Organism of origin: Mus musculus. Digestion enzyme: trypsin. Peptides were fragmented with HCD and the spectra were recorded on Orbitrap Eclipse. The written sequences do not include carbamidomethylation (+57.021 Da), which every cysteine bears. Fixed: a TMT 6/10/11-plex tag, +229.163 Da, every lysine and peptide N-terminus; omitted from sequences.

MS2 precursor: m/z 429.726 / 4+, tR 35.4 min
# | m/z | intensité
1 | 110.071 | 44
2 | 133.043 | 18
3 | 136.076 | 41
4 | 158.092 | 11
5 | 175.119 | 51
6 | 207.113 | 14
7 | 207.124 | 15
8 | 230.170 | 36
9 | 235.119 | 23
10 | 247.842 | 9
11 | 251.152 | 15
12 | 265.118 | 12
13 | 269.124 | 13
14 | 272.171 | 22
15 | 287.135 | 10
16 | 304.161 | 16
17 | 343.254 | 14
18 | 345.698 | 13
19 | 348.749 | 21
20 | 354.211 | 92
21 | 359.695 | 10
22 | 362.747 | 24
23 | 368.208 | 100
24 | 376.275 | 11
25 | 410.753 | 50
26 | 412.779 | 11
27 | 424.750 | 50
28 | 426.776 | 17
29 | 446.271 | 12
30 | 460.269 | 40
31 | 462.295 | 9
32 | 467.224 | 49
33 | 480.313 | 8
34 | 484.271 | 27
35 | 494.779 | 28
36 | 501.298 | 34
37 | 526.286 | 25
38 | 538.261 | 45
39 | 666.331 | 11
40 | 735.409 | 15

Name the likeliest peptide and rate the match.
RDPHLACVAYER
Assignment confidence: 0.99

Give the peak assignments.
110.071  H immonium
133.043  C(cam) immonium
136.076  Y immonium
158.092  y1-NH3
175.119  y1
207.124  int(PH-CO)
230.170  whole tag
235.119  int(PH)
251.152  b2(2+)
287.135  y2-NH3
304.161  y2
359.695  b4-NH3(2+)
368.208  b4(2+)
424.750  b5(2+)
460.269  b6(2+)
467.224  y3
484.271  b2-NH3
501.298  b2
538.261  y4
735.409  b4

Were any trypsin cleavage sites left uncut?
1 (after R1).

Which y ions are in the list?
y1, y2, y3 and y4.

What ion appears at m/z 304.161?
m/z 304.161 is identified as y2, representing the last 2 residues (ER), charge 1+.